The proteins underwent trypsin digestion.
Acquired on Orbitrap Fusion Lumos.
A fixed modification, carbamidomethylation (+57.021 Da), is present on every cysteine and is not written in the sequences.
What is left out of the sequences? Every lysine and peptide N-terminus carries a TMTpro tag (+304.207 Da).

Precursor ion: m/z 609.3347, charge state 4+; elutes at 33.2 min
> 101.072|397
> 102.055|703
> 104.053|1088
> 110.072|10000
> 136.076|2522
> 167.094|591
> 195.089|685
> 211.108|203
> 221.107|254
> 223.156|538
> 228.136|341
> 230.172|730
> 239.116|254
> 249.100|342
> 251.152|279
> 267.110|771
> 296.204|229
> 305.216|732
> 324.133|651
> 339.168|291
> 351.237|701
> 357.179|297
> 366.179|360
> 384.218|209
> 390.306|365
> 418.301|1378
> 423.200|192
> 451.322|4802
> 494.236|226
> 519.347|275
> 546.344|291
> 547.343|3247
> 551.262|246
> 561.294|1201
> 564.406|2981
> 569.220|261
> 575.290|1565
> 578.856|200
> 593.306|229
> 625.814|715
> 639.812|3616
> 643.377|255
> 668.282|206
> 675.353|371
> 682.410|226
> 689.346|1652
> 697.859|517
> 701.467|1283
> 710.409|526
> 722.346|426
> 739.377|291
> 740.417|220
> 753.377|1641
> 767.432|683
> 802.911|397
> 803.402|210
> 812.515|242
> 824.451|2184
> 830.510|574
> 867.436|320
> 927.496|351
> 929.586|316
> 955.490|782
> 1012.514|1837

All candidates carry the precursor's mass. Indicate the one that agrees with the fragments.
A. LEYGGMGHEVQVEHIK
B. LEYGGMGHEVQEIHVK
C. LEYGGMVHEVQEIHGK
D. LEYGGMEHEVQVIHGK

A, namely LEYGGMGHEVQVEHIK.

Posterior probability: 0.99
Fragment assignments: 101.072 (imm Q), 102.055 (imm E), 104.053 (imm M), 110.072 (imm H), 136.076 (imm Y), 167.094 (int. GH-28), 195.089 (int. GH), 223.156 (int. HI-28), 228.136 (int. VQ), 239.116 (int. HE-28), 249.100 (int. HE-18), 251.152 (int. HI), 267.110 (int. HE), 305.216 (cleaved tag), 324.133 (int. GHE), 339.168 (int. EVQ-18), 351.237 (y3^2+), 357.179 (int. EVQ), 366.179 (int. HEV), 390.306 (a1), 418.301 (b1), 423.200 (int. GHEV), 451.322 (y1), 494.236 (int. HEVQ), 519.347 (a2), 547.343 (b2), 564.406 (y2), 575.290 (b8^2+), 578.856 (y7^2+), 639.812 (b9^2+), 643.377 (y8^2+), 682.410 (a3), 689.346 (b10^2+), 701.467 (y3), 710.409 (b3), 740.417 (y10^2+), 753.377 (b11^2+), 767.432 (b4), 802.911 (b12^2+), 824.451 (b5), 830.510 (y4), 867.436 (b13^2+), 927.496 (a6), 929.586 (y5), 955.490 (b6), 1012.514 (b7)